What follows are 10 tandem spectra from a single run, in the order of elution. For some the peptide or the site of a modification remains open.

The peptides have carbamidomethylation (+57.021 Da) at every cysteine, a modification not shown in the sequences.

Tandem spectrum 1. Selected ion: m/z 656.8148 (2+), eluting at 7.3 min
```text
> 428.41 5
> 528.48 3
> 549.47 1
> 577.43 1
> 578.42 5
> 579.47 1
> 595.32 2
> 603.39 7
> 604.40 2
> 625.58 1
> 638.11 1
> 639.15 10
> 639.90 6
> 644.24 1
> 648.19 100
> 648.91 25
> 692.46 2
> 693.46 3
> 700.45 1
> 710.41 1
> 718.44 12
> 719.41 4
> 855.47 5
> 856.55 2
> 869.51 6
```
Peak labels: 648.19 precursor-H2O 2+, 718.44 y6, 603.39 y5, 428.41 y7 2+, 578.42 b5-NH3, 855.47 y7, 719.41 y6 isotope, 693.46 b6-NH3, 528.48 y9 2+, 595.32 b5, 604.40 y5 isotope, 856.55 y7 isotope, 710.41 b6, 579.47 b5-NH3 isotope
Putative IDs: {"QESIHN[Deamidated]SNNIR": 0.75}

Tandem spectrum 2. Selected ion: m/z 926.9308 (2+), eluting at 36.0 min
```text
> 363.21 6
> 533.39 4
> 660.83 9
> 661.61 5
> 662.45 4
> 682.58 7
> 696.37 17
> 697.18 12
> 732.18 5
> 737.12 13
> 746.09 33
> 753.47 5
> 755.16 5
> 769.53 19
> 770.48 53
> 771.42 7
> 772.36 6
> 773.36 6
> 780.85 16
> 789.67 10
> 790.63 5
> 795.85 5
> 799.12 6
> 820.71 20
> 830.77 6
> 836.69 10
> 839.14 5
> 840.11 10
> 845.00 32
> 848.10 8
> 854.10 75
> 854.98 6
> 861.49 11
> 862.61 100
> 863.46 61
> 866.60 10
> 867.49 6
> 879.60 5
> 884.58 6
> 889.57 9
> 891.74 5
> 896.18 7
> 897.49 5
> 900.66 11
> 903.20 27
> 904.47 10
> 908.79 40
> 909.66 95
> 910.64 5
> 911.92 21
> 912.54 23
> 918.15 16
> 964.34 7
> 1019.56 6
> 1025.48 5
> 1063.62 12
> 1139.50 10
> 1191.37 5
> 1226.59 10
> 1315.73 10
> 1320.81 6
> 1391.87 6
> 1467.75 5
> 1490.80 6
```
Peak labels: 696.37 b7-H2O, 918.15 precursor-H2O 2+, 1063.62 b10, 1226.59 y11, 1139.50 y10, 889.57 y8, 964.34 b9, 1490.80 b14, 1320.81 b12, 363.21 y3, 1025.48 y9-NH3, 1467.75 y13, 1191.37 b11, 533.39 y5
Putative IDs: {"SLNAQLSPDVQEAVSEK, carrying a calcium ion in place of two protons (+37.947 Da) at an undetermined site": 0.40}

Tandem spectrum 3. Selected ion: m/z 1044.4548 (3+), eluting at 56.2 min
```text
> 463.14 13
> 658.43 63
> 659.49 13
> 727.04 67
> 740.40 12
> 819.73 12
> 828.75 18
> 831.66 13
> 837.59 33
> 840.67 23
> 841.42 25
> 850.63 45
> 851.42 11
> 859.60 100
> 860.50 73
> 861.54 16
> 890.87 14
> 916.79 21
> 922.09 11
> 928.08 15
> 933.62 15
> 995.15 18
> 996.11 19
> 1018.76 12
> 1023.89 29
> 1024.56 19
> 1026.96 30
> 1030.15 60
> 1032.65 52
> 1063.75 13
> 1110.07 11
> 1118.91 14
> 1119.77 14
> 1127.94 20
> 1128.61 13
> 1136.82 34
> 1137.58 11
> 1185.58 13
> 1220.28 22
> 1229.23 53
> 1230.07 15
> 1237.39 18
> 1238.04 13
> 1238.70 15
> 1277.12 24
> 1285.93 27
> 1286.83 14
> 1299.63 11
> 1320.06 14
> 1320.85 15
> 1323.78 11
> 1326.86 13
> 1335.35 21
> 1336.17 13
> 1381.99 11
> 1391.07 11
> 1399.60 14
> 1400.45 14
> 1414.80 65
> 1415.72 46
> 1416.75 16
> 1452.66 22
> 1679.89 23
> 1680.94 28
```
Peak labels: 860.50 y7, 727.04 b12 2+, 1414.80 b25 2+, 658.43 y5, 1229.23 y22 2+, 1032.65 y9, 1136.82 b20 2+, 1680.94 y15 isotope, 840.67 y15 2+, 1679.89 y15, 1452.66 b12, 1335.35 y24 2+, 995.15 y18 2+, 861.54 y7 isotope, 933.62 y25 3+, 1399.60 y25 2+, 1063.75 y19 2+, 463.14 b3, 831.66 y15-H2O 2+, 659.49 y5 isotope, 1185.58 y21 2+, 1299.63 b11, 1323.78 y11
Putative IDs: {"FWEVISDEHGVDPTGTYQGDSDLQLER, carrying a calcium ion in place of two protons (+37.947 Da) at an undetermined site": 0.90}

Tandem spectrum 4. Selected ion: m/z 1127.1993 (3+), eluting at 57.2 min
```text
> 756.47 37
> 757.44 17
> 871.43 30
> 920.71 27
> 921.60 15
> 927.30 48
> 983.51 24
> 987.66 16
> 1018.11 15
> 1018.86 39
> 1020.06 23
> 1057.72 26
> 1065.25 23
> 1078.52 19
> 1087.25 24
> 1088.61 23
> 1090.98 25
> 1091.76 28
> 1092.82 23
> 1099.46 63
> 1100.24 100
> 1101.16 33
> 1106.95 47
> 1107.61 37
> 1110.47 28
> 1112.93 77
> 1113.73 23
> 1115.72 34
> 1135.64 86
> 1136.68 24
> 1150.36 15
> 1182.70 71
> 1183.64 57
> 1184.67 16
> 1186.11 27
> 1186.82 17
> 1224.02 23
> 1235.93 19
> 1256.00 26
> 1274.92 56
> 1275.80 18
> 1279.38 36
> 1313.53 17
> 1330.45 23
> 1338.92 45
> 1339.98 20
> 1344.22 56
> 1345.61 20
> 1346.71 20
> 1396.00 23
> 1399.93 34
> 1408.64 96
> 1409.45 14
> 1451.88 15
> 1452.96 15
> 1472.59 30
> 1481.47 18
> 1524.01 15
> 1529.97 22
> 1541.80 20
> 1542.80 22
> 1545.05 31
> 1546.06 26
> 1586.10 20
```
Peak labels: nothing assigned
Putative IDs: no peptide assigned

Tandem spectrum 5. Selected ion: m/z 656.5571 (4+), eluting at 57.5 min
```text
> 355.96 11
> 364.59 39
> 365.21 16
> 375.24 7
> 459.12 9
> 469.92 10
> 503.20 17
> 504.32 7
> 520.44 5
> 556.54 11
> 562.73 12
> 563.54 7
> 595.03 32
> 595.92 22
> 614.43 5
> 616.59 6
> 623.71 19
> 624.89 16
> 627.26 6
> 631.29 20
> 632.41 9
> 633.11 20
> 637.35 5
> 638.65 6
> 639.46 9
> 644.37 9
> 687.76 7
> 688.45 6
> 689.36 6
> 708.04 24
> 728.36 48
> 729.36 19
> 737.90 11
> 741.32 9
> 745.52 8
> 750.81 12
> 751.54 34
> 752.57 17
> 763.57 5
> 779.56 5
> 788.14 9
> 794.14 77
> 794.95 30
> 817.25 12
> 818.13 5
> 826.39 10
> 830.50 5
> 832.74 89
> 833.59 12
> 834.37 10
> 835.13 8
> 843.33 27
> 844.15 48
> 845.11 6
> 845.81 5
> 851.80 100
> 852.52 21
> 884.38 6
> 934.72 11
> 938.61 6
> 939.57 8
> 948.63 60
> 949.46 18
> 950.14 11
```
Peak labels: nothing assigned
Putative IDs: not identified

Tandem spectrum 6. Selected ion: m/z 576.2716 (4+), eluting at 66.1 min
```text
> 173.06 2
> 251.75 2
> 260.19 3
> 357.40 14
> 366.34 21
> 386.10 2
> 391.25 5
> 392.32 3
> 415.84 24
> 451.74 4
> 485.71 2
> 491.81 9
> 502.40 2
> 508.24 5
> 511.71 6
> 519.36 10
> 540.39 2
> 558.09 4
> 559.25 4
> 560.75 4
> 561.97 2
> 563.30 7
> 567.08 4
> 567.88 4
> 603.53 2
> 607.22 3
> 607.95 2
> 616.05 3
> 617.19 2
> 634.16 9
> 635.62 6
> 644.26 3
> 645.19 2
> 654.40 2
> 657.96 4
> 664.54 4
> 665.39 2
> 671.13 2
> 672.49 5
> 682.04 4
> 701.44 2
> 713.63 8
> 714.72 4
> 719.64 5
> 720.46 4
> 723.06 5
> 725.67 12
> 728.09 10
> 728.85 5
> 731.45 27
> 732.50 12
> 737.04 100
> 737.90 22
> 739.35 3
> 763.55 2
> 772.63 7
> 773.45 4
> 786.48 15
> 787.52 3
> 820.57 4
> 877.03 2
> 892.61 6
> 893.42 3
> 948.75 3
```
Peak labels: 737.04 b14 2+, 731.45 y6, 415.84 y7 2+, 366.34 y6 2+, 786.48 b15 2+, 732.50 y6 isotope, 728.09 b14-H2O 2+, 519.36 y4, 391.25 y3, 672.49 b13 2+, 508.24 b10 2+
Putative IDs: {"SGDGSIAEM[Oxidation]LQSLEVPDKPFK and a potassium ion in place of a proton (+37.956 Da), position not fixed by the fragments": 0.90}

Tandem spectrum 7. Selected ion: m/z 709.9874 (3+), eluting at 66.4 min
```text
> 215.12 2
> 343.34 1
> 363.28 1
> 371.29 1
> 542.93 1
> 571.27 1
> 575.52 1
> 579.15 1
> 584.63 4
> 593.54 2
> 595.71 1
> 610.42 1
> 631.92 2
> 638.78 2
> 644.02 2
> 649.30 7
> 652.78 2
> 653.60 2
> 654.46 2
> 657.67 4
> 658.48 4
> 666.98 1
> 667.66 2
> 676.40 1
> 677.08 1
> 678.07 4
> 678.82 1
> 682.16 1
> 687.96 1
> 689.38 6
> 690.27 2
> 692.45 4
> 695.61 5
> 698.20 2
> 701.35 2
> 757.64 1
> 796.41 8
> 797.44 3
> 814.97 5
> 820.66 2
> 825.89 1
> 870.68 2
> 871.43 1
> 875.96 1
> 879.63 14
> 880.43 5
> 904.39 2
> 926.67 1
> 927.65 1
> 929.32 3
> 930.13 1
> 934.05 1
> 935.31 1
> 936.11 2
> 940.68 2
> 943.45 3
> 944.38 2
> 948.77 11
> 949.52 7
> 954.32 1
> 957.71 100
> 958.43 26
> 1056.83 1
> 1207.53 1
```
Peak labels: 957.71 y18 2+, 879.63 y16 2+, 948.77 y18-H2O 2+ or y18-NH3 2+, 796.41 y8, 649.30 y7, 814.97 y15 2+, 943.45 y9, 797.44 y8 isotope, 593.54 b11 2+, 215.12 b2, 944.38 y9 isotope
Putative IDs: {"TIGVEDDAFNTFFSETGAGK with a sodium ion in place of a proton (+21.982 Da) (unlocalised)": 0.40}

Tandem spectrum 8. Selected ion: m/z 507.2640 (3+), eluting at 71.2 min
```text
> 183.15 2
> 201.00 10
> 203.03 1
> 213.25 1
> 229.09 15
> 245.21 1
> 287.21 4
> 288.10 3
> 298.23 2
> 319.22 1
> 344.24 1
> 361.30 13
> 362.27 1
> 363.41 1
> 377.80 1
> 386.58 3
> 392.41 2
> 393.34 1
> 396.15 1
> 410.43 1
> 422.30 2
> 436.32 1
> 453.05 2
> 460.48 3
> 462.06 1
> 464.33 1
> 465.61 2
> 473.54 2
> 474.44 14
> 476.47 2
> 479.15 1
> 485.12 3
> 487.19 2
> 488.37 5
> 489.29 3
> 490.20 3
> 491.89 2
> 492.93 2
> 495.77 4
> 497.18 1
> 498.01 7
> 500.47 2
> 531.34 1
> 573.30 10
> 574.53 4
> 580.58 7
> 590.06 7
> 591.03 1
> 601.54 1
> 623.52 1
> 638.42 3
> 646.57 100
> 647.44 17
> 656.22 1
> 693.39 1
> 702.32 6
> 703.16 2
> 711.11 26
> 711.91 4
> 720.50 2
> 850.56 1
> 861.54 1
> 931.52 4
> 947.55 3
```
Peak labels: nothing assigned
Putative IDs: no peptide assigned

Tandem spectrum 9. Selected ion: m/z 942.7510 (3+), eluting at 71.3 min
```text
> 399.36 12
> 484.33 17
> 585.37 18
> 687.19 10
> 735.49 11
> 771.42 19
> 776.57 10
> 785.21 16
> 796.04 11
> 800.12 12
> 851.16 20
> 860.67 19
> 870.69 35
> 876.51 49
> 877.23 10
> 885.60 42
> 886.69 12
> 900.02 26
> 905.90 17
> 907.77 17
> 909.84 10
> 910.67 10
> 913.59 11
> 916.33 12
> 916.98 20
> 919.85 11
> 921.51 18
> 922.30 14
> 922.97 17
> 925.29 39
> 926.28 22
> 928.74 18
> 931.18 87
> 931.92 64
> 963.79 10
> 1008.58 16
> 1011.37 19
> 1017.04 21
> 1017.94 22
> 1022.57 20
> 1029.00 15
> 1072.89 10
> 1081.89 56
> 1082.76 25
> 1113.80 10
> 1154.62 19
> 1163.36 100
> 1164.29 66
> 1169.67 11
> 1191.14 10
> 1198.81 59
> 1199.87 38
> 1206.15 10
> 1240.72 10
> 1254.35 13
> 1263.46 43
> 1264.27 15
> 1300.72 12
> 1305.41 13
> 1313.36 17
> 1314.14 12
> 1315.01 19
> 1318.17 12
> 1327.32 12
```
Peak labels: 1163.36 y19 2+, 1198.81 y20 2+, 1081.89 y18 2+, 876.51 y22 3+, 1263.46 y21 2+, 885.60 y7, 900.02 y23 3+, 1017.04 y17 2+, 1022.57 y8, 916.98 y15 2+, 860.67 y14 2+, 771.42 y6, 585.37 y5, 484.33 b5-H2O, 785.21 y13 2+, 886.69 y7 isotope, 399.36 y3, 1169.67 y9, 735.49 y12 2+
Putative IDs: {"EATEAYEEALEVVNSFHNWGESHR with a sodium ion in place of a proton (+21.982 Da); the site is not settled": 0.90}

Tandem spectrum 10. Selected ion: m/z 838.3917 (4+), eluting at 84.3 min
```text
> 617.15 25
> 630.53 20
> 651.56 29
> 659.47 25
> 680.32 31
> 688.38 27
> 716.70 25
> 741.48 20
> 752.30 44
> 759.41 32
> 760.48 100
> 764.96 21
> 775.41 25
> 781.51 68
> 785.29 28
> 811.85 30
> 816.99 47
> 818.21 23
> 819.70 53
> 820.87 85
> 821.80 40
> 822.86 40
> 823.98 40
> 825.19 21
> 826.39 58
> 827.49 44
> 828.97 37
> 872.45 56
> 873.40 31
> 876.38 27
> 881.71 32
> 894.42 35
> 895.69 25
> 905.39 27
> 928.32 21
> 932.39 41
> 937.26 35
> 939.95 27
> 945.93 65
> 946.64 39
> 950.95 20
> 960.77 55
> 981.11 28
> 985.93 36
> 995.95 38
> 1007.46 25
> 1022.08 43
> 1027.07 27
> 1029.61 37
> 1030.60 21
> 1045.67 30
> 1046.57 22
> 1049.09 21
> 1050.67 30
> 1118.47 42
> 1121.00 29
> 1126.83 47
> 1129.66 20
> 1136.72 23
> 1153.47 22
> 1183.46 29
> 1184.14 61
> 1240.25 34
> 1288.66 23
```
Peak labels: 945.93 y16 2+, 872.45 b8, 816.99 y14 2+, 1022.08 y27 3+, 995.95 y17 2+, 1240.25 y21 2+, 881.71 y15 2+, 759.41 b7, 873.40 b8 isotope, 1183.46 y20 2+, 688.38 b6, 617.15 b5
Putative IDs: {"TWEEAAAILDCTVEELQQCN[Deamidated]GHAALTYQK": 0.65, "TWEEAAAILDCTVEELQ[Deamidated]QCNGHAALTYQK": 0.10, "TWEEAAAILDCTVEELQQCNGHAALTYQ[Deamidated]K": 0.05}
The doubt is over which residue is modified.

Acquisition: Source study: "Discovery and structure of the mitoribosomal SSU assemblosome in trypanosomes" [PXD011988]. The material is from Trypanosoma brucei brucei TREU927. Affinity-purified small subunit assembly intermediate of the Trypanosoma brucei mitochondrial ribosome was analysed by LC-MS/MS to inventory mitoribosomal proteins and maturation factors. The inventory supported a cryo-EM structure. No comparison groups are designed. Reduction (TCEP), alkylation (iodoacetamide), Lys-C and trypsin digestion, Sep-Pak tC18 cleanup; LC-MS/MS on LTQ Orbitrap Elite, 120,000 resolution MS1, ion trap fragmentation. Sample conditions: strain: TREU927; material: affinity-purified mitoribosomal small subunit assembly intermediate. Proteins were subjected to digestion with trypsin. Instrument for these spectra: LTQ Orbitrap Elite. Fragment masses are of low resolution, good to about 0.5 m/z.